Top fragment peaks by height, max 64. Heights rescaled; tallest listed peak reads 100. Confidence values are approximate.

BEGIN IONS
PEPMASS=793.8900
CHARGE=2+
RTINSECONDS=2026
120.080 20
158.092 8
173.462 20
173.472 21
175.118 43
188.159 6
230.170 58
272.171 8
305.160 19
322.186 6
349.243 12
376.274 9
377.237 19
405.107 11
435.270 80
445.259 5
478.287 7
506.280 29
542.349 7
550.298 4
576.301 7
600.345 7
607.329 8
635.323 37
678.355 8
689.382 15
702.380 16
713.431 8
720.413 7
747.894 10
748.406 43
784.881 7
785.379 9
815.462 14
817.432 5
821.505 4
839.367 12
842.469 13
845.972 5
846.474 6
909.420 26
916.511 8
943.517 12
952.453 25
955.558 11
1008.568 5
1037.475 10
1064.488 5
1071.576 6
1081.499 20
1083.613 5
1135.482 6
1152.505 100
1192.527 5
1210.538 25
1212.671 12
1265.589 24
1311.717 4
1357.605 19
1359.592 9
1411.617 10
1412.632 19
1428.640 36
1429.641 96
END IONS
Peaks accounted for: y1 +R (175.12), y2 +F (322.19), y3 +L (435.27), y4 +D (550.30), y6 +C[Carbamidomethyl]Q[Deamidated] (839.37), y7 +L (952.45), y8 +E (1081.50), y9 +E (1210.54), b1 +[TMT6plex]-F (377.24), b2 +E (506.28), b3 +E (635.32), b4 +L (748.41), b6 +C[Carbamidomethyl]Q[Deamidated] (1037.48), b7 +D (1152.51), b8 +L (1265.59), y1-17 (158.09), y2-17 (305.16), y9-18 (1192.53), b7-17 (1135.48), a1 (349.24), a2 (478.29), a3 (607.33), a4 (720.41), parent-18^2 (784.88), parent-17^2 (785.38), internal-C[Carbamidomethyl]Q[Deamidated]D (405.11), immonium F (120.08), cleaved tag (230.17)
Sequence: [TMT6plex]-FEELC[Carbamidomethyl]Q[Deamidated]DLFR, 99%
Chemical formula: C68[13C]4H108N15[15N]O22S; Share of listed intensity explained: 58%; Backbone bonds with an ion: 8 of 9; Protein's organism: Chaetomium thermophilum; Neutral mass: 1585.765 Da; Order taken from the database: C5-Q6

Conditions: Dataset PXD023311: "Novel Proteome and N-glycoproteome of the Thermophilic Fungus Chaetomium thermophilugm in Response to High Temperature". Sample species: Thermochaetoides thermophila. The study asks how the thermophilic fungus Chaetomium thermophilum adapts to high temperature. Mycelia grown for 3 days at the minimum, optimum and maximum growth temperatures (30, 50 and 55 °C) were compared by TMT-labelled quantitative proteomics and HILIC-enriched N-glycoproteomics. Experimental condition: strain: CGMCC 3.17990; material: mycelium; medium: CCM medium; time: 3 days growth; temperature: 30, 50 and 55 °C mixed in one TMT set; fraction: 8. The enzyme used for digestion was trypsin. Instrument: Q Exactive Plus (fragmentation by HCD).